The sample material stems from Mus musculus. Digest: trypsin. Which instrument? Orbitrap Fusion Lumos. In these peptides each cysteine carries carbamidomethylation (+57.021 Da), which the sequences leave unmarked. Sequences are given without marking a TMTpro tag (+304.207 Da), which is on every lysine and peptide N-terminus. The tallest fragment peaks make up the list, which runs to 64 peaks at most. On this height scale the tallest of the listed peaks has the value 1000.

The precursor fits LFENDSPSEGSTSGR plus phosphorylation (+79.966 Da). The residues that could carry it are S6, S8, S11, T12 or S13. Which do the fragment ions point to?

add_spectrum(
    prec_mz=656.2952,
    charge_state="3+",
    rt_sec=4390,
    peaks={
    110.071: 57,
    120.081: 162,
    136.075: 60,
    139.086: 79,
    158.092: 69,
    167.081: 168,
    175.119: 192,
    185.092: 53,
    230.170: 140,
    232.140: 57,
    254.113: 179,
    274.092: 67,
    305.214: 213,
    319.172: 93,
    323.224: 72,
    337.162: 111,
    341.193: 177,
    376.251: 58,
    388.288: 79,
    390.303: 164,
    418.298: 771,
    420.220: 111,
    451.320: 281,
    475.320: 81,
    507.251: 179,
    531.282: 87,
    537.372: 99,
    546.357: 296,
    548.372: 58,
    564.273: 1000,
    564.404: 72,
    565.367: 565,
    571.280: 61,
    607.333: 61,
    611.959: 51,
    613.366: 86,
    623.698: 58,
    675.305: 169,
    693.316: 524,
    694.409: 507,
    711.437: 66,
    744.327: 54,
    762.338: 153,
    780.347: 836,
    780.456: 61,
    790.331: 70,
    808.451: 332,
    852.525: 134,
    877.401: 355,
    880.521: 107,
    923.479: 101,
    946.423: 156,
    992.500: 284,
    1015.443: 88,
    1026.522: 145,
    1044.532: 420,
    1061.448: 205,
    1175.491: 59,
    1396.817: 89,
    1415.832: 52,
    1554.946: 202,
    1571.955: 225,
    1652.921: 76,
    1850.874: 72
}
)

The modification must be on S6, not on S8, to fit y8 at 780.347 and y9 at 877.401. The fragment evidence, y6 at 564.273, y7 at 693.316 and y8 at 780.347, agrees with S6 but not with S11. The assignment to S6 agrees with y6 at 564.273, y7 at 693.316 and y8 at 780.347, while the assignment to T12 does not. The peptide is LFENDS(ph)PSEGSTSGR; the site is S6.

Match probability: 99%
Interpreted peaks: 175.119 = y1, 232.140 = y2, 319.172 = y3, 420.220 = y4, 507.251 = y5, 564.273 = y6, 693.316 = y7, 780.347 = y8, 877.401 = y9, 418.298 = b1, 565.367 = b2, 694.409 = b3, 808.451 = b4, 923.479 = b5, 158.092 = y1-NH3, 675.305 = y7-H2O, 762.338 = y8-H2O, 946.423 = y10-H3PO4, 1061.448 = y11-H3PO4, 1175.491 = y12-H3PO4, 992.500 = b6-H3PO4, 390.303 = a1, 537.372 = a2, 780.456 = a4, 167.081 = internal PS-H2O, 185.092 = internal PS, 120.081 = imm. F, 305.214 = intact tag